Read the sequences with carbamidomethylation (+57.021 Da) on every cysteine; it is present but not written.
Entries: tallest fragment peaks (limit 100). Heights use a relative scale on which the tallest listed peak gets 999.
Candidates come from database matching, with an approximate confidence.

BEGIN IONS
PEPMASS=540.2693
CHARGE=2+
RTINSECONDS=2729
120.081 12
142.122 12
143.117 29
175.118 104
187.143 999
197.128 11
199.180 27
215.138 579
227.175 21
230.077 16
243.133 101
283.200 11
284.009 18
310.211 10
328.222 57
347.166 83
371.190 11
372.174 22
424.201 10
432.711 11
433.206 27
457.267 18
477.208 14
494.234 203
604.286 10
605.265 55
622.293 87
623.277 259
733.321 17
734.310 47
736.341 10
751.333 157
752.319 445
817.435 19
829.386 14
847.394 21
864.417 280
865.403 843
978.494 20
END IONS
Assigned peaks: [(175.118, "y1"), (347.166, "y3"), (494.234, "y4"), (623.277, "y5"), (752.319, "y6"), (865.403, "y7"), (433.206, "y7^2"), (978.494, "y8"), (215.138, "b2"), (328.222, "b3"), (457.267, "b4"), (477.208, "y4-17"), (605.265, "y5-18"), (734.310, "y6-18"), (847.394, "y7-18"), (424.201, "y7-18^2"), (197.128, "b2-18"), (310.211, "b3-18"), (187.143, "a2"), (199.180, "LL-28 internal"), (227.175, "LL internal"), (243.133, "LE internal"), (372.174, "LEQ(deam) internal"), (120.081, "immonium F")]
Shortlist:
* TLLEQ(deam)FGDR - secure, 99%
PTMs: deamidation on Q5 | Molecular formula: C47H74N12O17 | Calculated mass: 1078.5295 Da | Precursor mass error: -5.0 ppm | Matched intensity: 85% | Backbone bonds with an ion: 7 of 8 | Protein: Ubiquitin carboxyl-terminal hydrolase 25 (USP25, Q9UHP3) | Position in protein: 824-832 | Taxon: Homo sapiens

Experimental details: Derived from Homo sapiens. The digestion used trypsin. Fragmentation | HCD.